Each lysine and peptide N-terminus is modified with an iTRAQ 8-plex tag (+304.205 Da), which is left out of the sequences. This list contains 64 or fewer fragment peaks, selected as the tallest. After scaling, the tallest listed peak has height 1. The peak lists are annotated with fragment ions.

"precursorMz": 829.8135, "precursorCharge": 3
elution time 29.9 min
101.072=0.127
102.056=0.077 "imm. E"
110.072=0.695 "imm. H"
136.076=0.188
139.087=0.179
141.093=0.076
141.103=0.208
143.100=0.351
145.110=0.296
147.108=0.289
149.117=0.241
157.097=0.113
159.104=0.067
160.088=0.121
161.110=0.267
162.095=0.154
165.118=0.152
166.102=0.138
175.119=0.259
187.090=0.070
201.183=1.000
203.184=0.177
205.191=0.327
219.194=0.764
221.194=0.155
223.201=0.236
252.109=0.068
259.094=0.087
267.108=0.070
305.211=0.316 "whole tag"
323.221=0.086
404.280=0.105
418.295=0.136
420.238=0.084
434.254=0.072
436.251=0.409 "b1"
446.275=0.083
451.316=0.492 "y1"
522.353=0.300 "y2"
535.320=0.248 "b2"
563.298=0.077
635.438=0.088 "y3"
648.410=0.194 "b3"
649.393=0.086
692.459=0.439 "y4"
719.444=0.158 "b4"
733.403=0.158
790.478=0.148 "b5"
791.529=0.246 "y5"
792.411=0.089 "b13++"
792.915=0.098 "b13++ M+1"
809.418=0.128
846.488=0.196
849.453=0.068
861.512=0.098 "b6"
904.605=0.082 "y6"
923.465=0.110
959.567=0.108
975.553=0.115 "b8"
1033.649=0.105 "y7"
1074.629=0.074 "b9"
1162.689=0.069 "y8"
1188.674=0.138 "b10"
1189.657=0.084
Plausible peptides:
- MVLAAAGGVNHEELVGLAK [near certain, 99%]
Formula: C96[13C]14H187N29[15N]2O31S
Precursor mass error: +1.9 ppm
Matched intensity: 38%
Bonds covered: 17 of 18
From protein: Mitochondrial-processing peptidase subunit beta (A0A3Q1EBC9)
Residues: 227-245
Observed mass: 2486.419 Da
Residues the ladder does not order: none

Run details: Species of origin: Acanthochromis polyacanthus. Conditions of this sample: material: whole brain; time: juvenile, 5 weeks old; extract: protein, tryptic peptides, SCX fractionated; mixed channels: control and elevated CO2 (short-term, long-term, inter-generational) for sensitive and tolerant parental phenotypes. Digestion enzyme: trypsin. The instrument was Q Exactive HF.